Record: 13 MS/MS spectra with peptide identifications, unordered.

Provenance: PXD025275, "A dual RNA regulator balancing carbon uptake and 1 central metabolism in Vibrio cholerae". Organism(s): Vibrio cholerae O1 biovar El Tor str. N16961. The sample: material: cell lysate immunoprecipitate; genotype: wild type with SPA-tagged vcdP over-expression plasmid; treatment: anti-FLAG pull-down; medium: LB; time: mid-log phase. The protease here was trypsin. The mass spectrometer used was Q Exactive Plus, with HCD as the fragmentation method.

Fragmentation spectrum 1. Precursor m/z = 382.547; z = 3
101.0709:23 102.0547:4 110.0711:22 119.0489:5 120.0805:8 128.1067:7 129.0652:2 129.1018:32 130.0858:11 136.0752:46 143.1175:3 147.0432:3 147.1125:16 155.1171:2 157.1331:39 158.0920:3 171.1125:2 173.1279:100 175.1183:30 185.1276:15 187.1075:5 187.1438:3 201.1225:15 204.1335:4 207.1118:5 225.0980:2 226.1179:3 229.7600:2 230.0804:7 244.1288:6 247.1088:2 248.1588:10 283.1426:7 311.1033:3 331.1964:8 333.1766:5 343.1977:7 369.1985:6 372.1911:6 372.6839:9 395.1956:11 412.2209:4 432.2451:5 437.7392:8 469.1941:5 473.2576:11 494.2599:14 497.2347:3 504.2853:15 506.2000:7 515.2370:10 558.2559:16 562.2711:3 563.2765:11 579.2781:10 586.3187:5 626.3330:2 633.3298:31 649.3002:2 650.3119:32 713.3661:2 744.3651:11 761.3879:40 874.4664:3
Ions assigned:
175.1183,y1 +R
504.2853,y4 +SNK
633.3298,y5 +E
761.3879,y6 +Q
874.4664,y7 +L
437.7392,y7^2+
473.2576,y8^2+ +A
201.1225,b2 +TV
158.0920,y1-NH3
744.3651,y6-NH3
372.1911,y6-H2O^2+
372.6839,y6-NH3^2+
173.1279,a2
101.0709,immonium Q
102.0547,immonium E
Assignment: TVALQESNKR [near certain]
Molecular formula: C47H84N16O17; Monoisotopic mass: 1144.6200 Da; Share of listed intensity explained: 41%; Neutral mass: 1144.619 Da

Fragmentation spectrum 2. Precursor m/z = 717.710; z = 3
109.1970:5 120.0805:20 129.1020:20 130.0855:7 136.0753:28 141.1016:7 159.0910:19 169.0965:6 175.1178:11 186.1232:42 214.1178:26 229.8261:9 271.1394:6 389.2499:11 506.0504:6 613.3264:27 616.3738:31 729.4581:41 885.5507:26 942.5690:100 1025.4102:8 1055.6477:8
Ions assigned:
175.1178,y1 +R
389.2499,y3 +IT
616.3738,y5 +NI
729.4581,y6 +I
885.5507,y8 +GV
942.5690,y9 +G
1055.6477,y10 +I
1025.4102,b10
186.1232,y3-H2O^2+
214.1178,internal-GGV
136.0753,immonium Y
Assignment: GPM(+15.99)STLYGSDAIGGVINIITR [very likely]
Molecular formula: C93H155N25O31S; Monoisotopic mass: 2150.1042 Da; Share of listed intensity explained: 72%; Neutral mass: 2150.108 Da

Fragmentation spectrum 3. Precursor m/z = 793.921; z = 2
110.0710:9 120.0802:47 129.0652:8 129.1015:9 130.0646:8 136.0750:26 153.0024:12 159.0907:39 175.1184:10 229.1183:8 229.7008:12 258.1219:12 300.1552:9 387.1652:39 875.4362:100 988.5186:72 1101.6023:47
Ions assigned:
175.1184,y1 +R
875.4362,y8
988.5186,y9 +L
1101.6023,y10 +L
258.1219,b2 +WA
387.1652,b3 +E
229.1183,internal-EV
300.1552,internal-AEV
159.0907,immonium W
Assignment: WAEVLLGQAMLAER [very likely]
Molecular formula: C71H115N19O20S; Monoisotopic mass: 1585.8286 Da; Share of listed intensity explained: 72%; Neutral mass: 1585.827 Da

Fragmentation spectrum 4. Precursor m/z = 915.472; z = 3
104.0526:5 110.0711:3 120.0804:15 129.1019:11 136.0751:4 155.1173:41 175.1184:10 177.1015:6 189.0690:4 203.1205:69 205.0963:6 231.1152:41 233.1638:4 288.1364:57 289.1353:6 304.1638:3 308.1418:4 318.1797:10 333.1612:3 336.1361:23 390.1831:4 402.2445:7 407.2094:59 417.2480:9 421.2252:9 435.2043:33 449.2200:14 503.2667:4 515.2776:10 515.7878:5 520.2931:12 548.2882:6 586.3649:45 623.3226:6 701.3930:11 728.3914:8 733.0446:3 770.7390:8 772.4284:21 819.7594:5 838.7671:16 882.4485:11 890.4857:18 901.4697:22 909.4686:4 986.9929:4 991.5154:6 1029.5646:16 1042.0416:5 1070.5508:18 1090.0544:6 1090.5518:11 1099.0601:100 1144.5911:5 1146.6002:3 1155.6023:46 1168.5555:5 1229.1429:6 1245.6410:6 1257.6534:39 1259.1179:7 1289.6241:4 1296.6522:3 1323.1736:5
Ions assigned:
175.1184,y1 +R
402.2445,y3 +LN
586.3649,y5 +AI
701.3930,y6 +D
772.4284,y7 +A
901.4697,y8 +E
1029.5646,y9 +K
1144.5911,y10 +D
1245.6410,y11 +T
623.3226,y11^2+
728.3914,y13^2+ +PI
890.4857,y16^2+ +RPA
991.5154,y18^2+ +SD
1042.0416,y19^2+ +T
1070.5508,y20^2+ +G
1099.0601,y21^2+ +G
1155.6023,y22^2+ +I
1229.1429,y23^2+ +F
819.7594,y23^3+
1257.6534,y24^2+ +G
838.7671,y24^3+
1323.1736,y25^2+ +M
882.4485,y25^3+
231.1152,b2 +VM
288.1364,b3 +G
435.2043,b4 +F
548.2882,b5 +I
1289.6241,b13
986.9929,b19^2+
1090.0544,y21-H2O^2+
1090.5518,y21-NH3^2+
1146.6002,y22-H2O^2+
203.1205,a2
407.2094,a4
520.2931,a5
909.4686,parent-H2O^3+
177.1015,internal-GF-CO
189.0690,internal-MG
205.0963,internal-GF
318.1797,internal-GFI
336.1361,internal-MGF
449.2200,internal-MGFI
104.0526,immonium M
120.0804,immonium F
Assignment: VMGFIGGTSDRPAPITDKEADAILNR [near certain]
Molecular formula: C118H194N34O39S; Monoisotopic mass: 2743.3963 Da; Share of listed intensity explained: 85%; Neutral mass: 2743.394 Da

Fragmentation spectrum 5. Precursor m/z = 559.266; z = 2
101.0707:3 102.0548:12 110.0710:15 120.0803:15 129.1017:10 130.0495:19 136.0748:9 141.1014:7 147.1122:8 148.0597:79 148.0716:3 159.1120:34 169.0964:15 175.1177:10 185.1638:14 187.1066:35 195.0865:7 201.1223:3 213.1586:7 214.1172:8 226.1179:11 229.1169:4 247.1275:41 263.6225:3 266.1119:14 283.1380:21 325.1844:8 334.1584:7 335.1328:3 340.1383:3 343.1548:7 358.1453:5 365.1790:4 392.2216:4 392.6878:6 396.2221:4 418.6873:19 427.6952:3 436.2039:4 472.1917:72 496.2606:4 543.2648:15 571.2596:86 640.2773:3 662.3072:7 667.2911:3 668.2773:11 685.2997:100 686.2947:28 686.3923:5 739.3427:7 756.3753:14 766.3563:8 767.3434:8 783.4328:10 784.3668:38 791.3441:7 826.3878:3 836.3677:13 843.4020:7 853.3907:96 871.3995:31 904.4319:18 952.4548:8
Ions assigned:
148.0597,y1 +E
247.1275,y2 +V
334.1584,y3 +S
195.0865,b2 +HG
358.1453,b3 +Y
472.1917,b4 +N
571.2596,b5 +V
685.2997,b6 +N
343.1548,b6^2+
784.3668,b7 +V
392.6878,b7^2+
871.3995,b8 +S
436.2039,b8^2+
130.0495,y1-H2O
229.1169,y2-H2O
340.1383,b3-H2O
667.2911,b6-H2O
668.2773,b6-NH3
766.3563,b7-H2O
767.3434,b7-NH3
853.3907,b8-H2O
427.6952,b8-NH3^2+
952.4548,b9-H2O
543.2648,a5
756.3753,a7
843.4020,a8
159.1120,internal-VS-CO
169.0964,internal-VS-H2O
187.1066,internal-VS
214.1172,internal-NV
335.1328,internal-GYN
102.0548,immonium E
110.0710,immonium H
136.0748,immonium Y
Assignment: HGYNVNVSVE [near certain]
Molecular formula: C48H72N14O17; Monoisotopic mass: 1116.5200 Da; Share of listed intensity explained: 75%; Neutral mass: 1116.517 Da

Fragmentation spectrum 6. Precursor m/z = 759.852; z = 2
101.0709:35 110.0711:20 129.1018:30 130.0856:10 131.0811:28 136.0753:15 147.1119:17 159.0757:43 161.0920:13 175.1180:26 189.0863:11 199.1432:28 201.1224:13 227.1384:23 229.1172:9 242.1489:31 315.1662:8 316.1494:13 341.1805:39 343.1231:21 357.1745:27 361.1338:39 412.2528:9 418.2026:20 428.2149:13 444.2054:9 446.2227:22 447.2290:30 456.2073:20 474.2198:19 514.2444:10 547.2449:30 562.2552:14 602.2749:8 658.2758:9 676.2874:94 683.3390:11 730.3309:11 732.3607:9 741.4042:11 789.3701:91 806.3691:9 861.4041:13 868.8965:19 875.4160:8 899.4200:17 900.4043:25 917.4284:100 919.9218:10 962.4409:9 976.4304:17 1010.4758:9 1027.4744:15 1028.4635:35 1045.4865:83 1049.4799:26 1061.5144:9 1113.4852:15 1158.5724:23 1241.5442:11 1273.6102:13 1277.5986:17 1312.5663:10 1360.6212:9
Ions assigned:
175.1180,y1 +R
418.2026,y3 +NE
547.2449,y4 +E
676.2874,y5 +E
789.3701,y6 +I
917.4284,y7 +Q
1045.4865,y8 +Q
1158.5724,y9 +L
1360.6212,y11 +SD
159.0757,b2 +SA
361.1338,b4 +SD
474.2198,b5 +L
602.2749,b6 +Q
730.3309,b7 +Q
658.2758,y5-H2O
899.4200,y7-H2O
900.4043,y7-NH3
1027.4744,y8-H2O
1028.4635,y8-NH3
514.2444,y8-H2O^2+
343.1231,b4-H2O
456.2073,b5-H2O
131.0811,a2
446.2227,a5
201.1224,internal-DL-CO
229.1172,internal-DL
242.1489,internal-LQ
316.1494,internal-SDL
357.1745,internal-DLQ
444.2054,internal-SDLQ
101.0709,immonium Q
Assignment: SASDLQQIEENER [near certain]
Molecular formula: C60H99N19O27; Monoisotopic mass: 1517.6958 Da; Share of listed intensity explained: 65%; Neutral mass: 1517.689 Da

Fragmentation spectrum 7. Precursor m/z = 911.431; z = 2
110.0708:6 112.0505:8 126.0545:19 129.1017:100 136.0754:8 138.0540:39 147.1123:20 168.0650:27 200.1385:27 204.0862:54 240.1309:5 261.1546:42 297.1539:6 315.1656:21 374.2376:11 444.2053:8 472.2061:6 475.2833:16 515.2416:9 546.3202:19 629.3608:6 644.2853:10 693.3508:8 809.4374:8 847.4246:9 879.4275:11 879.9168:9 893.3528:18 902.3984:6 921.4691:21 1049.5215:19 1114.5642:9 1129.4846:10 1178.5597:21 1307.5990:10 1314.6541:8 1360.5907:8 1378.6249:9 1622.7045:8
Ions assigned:
147.1123,y1 +K
261.1546,y2 +N
374.2376,y3 +L
475.2833,y4 +T
546.3202,y5 +A
693.3508,y6 +M(+15.99)
921.4691,y8 +EV
1049.5215,y9 +Q
1178.5597,y10 +E
1307.5990,y11 +E
1378.6249,y12 +A
1622.7045,y14 +DE
200.1385,b2 +AK
315.1656,b3 +D
444.2053,b4 +E
515.2416,b5 +A
644.2853,b6 +E
1129.4846,b10
129.1017,y1-H2O
629.3608,y6-CH4SO
1114.5642,y10-CH4SO
297.1539,b3-H2O
879.4275,parent-CH4SO^2+
Assignment: AKDEAEEQEVM(+15.99)ATLNK [near certain]
Molecular formula: C74H124N20O31S; Monoisotopic mass: 1820.8462 Da; Share of listed intensity explained: 64%; Neutral mass: 1820.847 Da

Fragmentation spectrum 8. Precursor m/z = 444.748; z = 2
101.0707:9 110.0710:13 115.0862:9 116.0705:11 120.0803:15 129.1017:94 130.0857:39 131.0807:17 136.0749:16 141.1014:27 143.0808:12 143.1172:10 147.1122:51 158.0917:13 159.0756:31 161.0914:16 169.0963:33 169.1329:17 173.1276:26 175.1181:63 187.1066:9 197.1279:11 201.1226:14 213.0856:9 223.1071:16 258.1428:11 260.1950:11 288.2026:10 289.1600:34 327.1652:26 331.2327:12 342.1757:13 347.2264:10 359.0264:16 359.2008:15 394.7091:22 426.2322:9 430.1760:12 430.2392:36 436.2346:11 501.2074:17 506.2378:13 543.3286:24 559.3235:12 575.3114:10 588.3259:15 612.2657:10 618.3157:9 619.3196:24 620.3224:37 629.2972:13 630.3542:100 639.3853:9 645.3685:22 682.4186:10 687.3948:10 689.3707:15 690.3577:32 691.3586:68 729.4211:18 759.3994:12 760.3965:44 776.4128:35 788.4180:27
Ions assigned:
147.1122,y1 +K
260.1950,y2 +L
331.2327,y3 +A
645.3685,y5 +WQ
760.3965,y6 +D
629.2972,b5
129.1017,y1-H2O
130.0857,y1-NH3
436.2346,parent-NH3^2+
101.0707,immonium Q
Assignment: KDWQALK [very likely]
Molecular formula: C41H65N11O11; Monoisotopic mass: 887.4865 Da; Share of listed intensity explained: 22%; Neutral mass: 887.481 Da

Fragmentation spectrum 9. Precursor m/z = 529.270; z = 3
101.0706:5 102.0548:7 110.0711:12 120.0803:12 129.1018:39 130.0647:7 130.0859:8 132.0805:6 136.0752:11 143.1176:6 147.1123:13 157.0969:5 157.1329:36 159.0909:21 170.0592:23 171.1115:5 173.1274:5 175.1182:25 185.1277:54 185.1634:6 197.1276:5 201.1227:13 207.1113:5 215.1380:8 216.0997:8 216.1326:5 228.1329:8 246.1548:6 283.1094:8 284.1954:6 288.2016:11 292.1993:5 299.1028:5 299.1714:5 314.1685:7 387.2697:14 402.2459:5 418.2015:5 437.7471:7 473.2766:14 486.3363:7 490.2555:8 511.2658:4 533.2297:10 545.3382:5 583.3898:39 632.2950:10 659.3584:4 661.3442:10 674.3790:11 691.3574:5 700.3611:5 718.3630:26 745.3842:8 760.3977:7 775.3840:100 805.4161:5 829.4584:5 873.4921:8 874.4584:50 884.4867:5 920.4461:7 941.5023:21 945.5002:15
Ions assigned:
175.1182,y1 +R
288.2016,y2 +I
387.2697,y3 +V
486.3363,y4 +V
583.3898,y5 +P
292.1993,y5^2+
884.4867,y8 +GED
941.5023,y9 +G
700.3611,y13^2+
691.3574,y13-H2O^2+
102.0548,immonium E
159.0909,immonium W
Assignment: WENSKGGEDPVVIR [near certain]
Molecular formula: C69H108N20O23; Monoisotopic mass: 1584.7896 Da; Share of listed intensity explained: 20%; Neutral mass: 1584.788 Da

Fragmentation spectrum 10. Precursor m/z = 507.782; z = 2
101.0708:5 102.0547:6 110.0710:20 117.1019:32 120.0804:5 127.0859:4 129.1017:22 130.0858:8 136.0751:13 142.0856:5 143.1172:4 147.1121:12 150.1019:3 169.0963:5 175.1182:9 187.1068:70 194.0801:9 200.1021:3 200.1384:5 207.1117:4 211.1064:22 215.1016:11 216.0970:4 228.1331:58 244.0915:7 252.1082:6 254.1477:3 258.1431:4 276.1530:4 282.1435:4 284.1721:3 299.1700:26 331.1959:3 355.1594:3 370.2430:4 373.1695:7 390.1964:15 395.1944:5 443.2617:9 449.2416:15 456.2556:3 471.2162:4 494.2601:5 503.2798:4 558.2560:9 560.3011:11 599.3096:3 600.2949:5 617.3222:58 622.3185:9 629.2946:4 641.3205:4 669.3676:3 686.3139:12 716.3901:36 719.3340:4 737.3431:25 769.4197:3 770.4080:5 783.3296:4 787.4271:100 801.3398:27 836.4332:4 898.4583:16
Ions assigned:
147.1121,y1 +K
276.1530,y2 +E
390.1964,y3 +N
503.2798,y4 +L
560.3011,y5 +G
617.3222,y6 +G
716.3901,y7 +V
787.4271,y8 +A
228.1331,b2 +VQ
299.1700,b3 +A
129.1017,y1-H2O
130.0858,y1-NH3
258.1431,y2-H2O
373.1695,y3-NH3
599.3096,y6-H2O
600.2949,y6-NH3
769.4197,y8-H2O
770.4080,y8-NH3
898.4583,y9-NH3
449.2416,y9-H2O^2+
211.1064,b2-NH3
282.1435,b3-NH3
200.1384,a2
200.1021,internal-QA
216.0970,internal-NE-CO
244.0915,internal-NE
101.0708,immonium Q
102.0547,immonium E
Assignment: VQAVGGLNEK [near certain]
Molecular formula: C43H75N13O15; Monoisotopic mass: 1013.5506 Da; Share of listed intensity explained: 57%; Neutral mass: 1013.549 Da

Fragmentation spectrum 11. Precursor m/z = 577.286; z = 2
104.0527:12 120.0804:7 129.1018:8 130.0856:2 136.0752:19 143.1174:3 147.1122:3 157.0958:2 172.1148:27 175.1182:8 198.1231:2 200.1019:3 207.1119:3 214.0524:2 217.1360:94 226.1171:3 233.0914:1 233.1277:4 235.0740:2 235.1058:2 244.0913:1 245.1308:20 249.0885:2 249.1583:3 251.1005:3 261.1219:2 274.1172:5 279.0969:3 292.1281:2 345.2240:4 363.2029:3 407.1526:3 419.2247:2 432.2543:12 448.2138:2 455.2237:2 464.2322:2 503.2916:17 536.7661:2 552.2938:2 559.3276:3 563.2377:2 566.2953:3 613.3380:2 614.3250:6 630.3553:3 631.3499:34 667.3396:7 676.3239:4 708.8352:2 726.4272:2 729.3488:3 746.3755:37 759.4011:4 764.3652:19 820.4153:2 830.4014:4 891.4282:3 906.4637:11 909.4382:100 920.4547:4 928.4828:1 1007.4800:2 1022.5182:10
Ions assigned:
175.1182,y1 +R
345.2240,y3 +GL
432.2543,y4 +S
503.2916,y5 +A
631.3499,y6 +Q
746.3755,y7 +D
909.4382,y8 +Y
455.2237,y8^2+
1022.5182,y9 +I
245.1308,b2 +MI
613.3380,y6-H2O
614.3250,y6-NH3
729.3488,y7-NH3
891.4282,y8-H2O
217.1360,a2
200.1019,internal-QA
244.0913,internal-DQ
251.1005,internal-YD-CO
279.0969,internal-YD
407.1526,internal-YDQ
104.0527,immonium M
136.0752,immonium Y
Assignment: MIYDQASGLR [near certain]
Molecular formula: C49H80N14O16S; Monoisotopic mass: 1152.5597 Da; Share of listed intensity explained: 70%; Neutral mass: 1152.557 Da

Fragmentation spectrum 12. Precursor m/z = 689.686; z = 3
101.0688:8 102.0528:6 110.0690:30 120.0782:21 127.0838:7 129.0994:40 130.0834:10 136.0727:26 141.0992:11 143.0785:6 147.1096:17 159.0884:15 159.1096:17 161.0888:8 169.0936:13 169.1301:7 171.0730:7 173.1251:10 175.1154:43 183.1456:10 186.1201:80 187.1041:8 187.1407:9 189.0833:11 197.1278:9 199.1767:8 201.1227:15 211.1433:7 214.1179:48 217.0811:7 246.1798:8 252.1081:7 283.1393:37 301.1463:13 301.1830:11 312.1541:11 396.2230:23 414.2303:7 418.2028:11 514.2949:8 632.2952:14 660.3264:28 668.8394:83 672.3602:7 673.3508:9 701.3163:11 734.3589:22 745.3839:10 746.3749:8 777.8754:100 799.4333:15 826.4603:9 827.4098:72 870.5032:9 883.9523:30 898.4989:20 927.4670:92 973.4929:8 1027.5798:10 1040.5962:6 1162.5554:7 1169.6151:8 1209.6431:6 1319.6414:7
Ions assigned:
418.2028,y4
701.3163,y7 +PGE
668.8394,y12^2+
734.3589,y13^2+ +M
777.8754,y14^2+ +S
827.4098,y15^2+ +V
883.9523,y16^2+ +L
927.4670,y17^2+ +S
214.1179,b2 +NV
301.1463,b3 +S
414.2303,b4 +L
1319.6414,y12-NH3
660.3264,y12-NH3^2+
283.1393,b3-H2O
396.2230,b4-H2O
186.1201,a2
197.1278,internal-PV
201.1227,internal-SL
Assignment: NVSLVSMPPVWRPGEGADR [very likely]
Molecular formula: C90H143N27O27S; Monoisotopic mass: 2066.0367 Da; Share of listed intensity explained: 55%; Neutral mass: 2066.036 Da

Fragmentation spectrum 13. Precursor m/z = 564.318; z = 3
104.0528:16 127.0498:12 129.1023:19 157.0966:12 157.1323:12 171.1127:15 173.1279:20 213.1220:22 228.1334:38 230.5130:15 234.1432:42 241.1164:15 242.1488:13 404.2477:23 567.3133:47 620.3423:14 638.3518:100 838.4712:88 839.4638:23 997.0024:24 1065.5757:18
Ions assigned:
234.1432,y2 +SK
404.2477,y4 +GL
567.3133,y5 +Y
638.3518,y6 +A
838.4712,y8 +SI
1065.5757,y11 +GAV
129.1023,y1-H2O
620.3423,y6-H2O
157.0966,internal-GV
171.1127,internal-LG
228.1334,internal-GVA
242.1488,internal-ALG
Assignment: GDLGVALGAVSIAYGLSK [very likely]
Molecular formula: C76H127N19O24; Monoisotopic mass: 1689.9301 Da; Share of listed intensity explained: 73%; Neutral mass: 1689.932 Da